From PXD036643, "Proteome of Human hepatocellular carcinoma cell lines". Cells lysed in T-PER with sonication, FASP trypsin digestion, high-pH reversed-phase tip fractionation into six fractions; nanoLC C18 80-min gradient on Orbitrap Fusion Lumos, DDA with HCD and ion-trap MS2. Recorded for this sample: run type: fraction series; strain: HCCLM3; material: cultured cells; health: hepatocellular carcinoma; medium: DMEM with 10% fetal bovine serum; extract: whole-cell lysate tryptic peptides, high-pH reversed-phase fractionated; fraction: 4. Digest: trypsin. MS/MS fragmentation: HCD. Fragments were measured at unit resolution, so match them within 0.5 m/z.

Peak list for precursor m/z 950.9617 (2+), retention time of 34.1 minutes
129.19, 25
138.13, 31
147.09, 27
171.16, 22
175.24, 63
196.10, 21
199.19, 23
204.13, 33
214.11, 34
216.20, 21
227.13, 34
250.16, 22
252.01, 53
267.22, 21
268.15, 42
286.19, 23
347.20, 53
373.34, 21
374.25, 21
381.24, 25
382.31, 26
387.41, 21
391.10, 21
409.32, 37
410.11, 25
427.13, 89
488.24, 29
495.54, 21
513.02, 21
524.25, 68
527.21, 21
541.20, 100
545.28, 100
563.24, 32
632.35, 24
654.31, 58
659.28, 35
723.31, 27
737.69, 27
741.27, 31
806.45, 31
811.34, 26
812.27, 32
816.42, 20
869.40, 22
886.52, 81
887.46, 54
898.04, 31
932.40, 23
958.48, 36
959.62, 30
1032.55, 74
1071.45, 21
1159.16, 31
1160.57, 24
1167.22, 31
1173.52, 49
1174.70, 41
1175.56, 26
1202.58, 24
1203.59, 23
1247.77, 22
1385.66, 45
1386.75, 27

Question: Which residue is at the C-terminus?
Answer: Residue: lysine (K).

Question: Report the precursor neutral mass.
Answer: 1899.909 Da, where the mass equals 2 times (m/z − 1.00728).

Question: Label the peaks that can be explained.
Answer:
129.19	y1-H2O
147.09	y1
347.20	y3
427.13	b3
524.25	b4-NH3
541.20	b4
545.28	y5
654.31	b5
659.28	y6
723.31	b6-H2O
741.27	b6
806.45	y7
869.40	b7
1032.55	y9
1160.57	y10
1247.77	y11

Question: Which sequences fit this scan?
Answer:
#1 C[Carbamidomethyl]EHNLSKPEFNPTSIK (almost certain, 99%)

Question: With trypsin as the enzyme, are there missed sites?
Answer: Missed cleavages: none.

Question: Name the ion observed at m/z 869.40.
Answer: For m/z 869.40, the assignment is b7: the first 7 residues (CEHNLSK), charge 1+.

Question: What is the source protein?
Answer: Dynactin subunit 4 (DCTN4, Q9UJW0), residues 280 to 295.